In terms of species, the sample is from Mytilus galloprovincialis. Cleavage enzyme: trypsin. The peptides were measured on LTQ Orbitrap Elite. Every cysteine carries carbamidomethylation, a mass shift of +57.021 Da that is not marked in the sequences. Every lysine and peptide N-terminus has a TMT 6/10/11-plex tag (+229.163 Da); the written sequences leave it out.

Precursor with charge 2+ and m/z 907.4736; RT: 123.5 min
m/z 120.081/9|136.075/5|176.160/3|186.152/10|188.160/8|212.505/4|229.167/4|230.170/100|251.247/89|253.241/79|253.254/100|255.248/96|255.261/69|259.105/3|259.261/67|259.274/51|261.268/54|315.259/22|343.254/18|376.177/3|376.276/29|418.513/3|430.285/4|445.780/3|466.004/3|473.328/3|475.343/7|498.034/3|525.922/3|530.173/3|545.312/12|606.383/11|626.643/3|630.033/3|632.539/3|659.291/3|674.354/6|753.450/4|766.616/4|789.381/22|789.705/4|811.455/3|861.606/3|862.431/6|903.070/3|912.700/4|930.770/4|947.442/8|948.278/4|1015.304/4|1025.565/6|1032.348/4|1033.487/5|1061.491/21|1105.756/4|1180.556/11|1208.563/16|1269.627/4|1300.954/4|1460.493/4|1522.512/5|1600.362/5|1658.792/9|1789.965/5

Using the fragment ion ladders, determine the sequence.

The 2+ precursor ion, m/z 907.4736, has neutral mass 1812.933 Da.

From the C-terminus, the y series, with water plus one proton (19.018) as its origin:
y1 376.276: +357.258 = K(+229.16)
y2 475.343: +99.067 = V
y3 606.383: +131.040 = M
y4 753.450: +147.067 = F
y 1025.565: +272.115 = residues left unassigned
y 1269.627: +244.062 = possibly D + E
Gap between the last y ion and the whole peptide (MH+): 544.31 = residues left unassigned

b ladder as read from the N-terminus, with a proton (1.007) as the base:
b1 343.254: +342.247 = L/I with the terminal +229.16
b2 430.285: +87.031 = S
b3 545.312: +115.027 = D
b4 674.354: +129.042 = E
b5 789.381: +115.027 = D
b7 947.442: +158.061 = possibly A + S, or G + T
b8 1061.491: +114.049 = N
b9 1208.563: +147.072 = F
End of the b ladder to MH+ - H2O: 587.37 = residues left unassigned

These steps get as far as LSDED[gap 158.061]NFMVK, leaving the gaps open. Mass does not tell L from I, so L stands for either.

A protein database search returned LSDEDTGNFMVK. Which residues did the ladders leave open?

- TG: calculated 158.069, observed 158.061
The whole peptide comes to 1812.933 Da, against 1812.933 measured.

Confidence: 0.99
Identified fragments:
120.081 → immonium F
230.170 → tag ion
315.259 → a1
343.254 → b1
376.276 → y1
430.285 → b2
475.343 → y2
545.312 → b3
606.383 → y3
674.354 → b4
753.450 → y4
789.381 → b5
947.442 → b7
1025.565 → y7
1061.491 → b8
1208.563 → b9
1269.627 → y9